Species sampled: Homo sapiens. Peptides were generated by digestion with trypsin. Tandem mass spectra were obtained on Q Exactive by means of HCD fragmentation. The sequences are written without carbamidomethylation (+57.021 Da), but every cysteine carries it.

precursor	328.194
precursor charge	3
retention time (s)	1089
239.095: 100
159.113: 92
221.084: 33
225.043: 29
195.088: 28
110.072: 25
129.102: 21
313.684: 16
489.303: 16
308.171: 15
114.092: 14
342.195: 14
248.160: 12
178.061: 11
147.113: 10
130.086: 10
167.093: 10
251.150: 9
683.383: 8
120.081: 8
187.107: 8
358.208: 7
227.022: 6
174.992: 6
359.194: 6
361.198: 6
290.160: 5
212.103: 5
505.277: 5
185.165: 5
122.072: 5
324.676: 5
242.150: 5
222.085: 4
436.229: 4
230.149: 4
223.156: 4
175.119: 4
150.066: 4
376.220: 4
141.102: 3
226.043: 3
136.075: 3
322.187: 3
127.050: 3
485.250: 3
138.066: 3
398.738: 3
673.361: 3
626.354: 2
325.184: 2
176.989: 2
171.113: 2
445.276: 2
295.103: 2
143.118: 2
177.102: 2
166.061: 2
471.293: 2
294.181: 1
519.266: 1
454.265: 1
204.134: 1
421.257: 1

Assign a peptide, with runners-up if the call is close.
- SVIGHLQTK (0.99)

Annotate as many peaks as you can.
147.11 y1; 248.16 y2; 376.22 y3; 489.30 y4; 313.68 y5^2; 683.38 y6; 342.20 y6^2; 398.74 y7^2; 187.11 b2; 129.10 y1-H2O; 130.09 y1-NH3; 230.15 y2-H2O; 358.21 y3-H2O; 359.19 y3-NH3; 471.29 y4-H2O; 159.11 a2; 322.19 precursor-H2O^3; 308.17 internal IGH; 421.26 internal IGHL; 436.23 internal GHLQ; 110.07 imm. H

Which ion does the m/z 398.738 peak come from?
The identity of the m/z 398.738 peak is y7^2: the last 7 residues (IGHLQTK), charge 2+.

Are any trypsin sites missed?
It has none.